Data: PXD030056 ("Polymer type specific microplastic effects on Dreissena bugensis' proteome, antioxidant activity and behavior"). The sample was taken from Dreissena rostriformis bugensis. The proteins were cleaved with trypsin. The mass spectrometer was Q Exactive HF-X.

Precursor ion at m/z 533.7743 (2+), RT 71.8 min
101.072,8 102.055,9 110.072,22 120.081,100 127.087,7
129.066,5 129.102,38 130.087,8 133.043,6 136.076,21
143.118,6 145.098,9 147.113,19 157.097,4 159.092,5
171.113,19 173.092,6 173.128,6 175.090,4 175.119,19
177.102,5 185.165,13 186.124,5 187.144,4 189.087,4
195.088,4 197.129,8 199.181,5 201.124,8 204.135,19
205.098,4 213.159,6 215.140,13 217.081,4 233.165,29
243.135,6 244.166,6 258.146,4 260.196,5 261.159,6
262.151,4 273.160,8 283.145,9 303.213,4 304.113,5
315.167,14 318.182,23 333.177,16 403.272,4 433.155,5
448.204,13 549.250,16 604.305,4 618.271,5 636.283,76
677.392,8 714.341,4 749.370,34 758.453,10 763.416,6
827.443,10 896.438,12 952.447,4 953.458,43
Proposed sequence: IGFISTDEGK
Assignment confidence: secure, 99%
Mods: none | Elemental formula: C47H75N11O17 | Calculated monoisotopic mass: 1065.5342 Da | Precursor mass error: -0.2 ppm | Bond coverage: 9 of 9 | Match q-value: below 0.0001 | From protein: NADP-dependent oxidoreductase domain-containing protein (DPMN_009317, A0A9D4MZU3) | Location: 238-247
Identified fragments:
mz,ion
102.055,immonium E
120.081,immonium F
129.102,y_1-H2O
130.087,y_1-NH3
143.118,a_2
147.113,y_1
171.113,b_2
173.128,int. IS-CO
177.102,int. GF-CO
186.124,y_2-H2O
189.087,int. ST
201.124,int. IS
204.135,y_2
205.098,int. GF
217.081,int. TD
233.165,int. FI-CO
261.159,int. FI
304.113,int. STD
315.167,y_3-H2O
318.182,b_3
333.177,y_3
433.155,int. STDE
448.204,y_4
549.250,y_5
618.271,y_6-H2O
636.283,y_6
749.370,y_7
896.438,y_8
953.458,y_9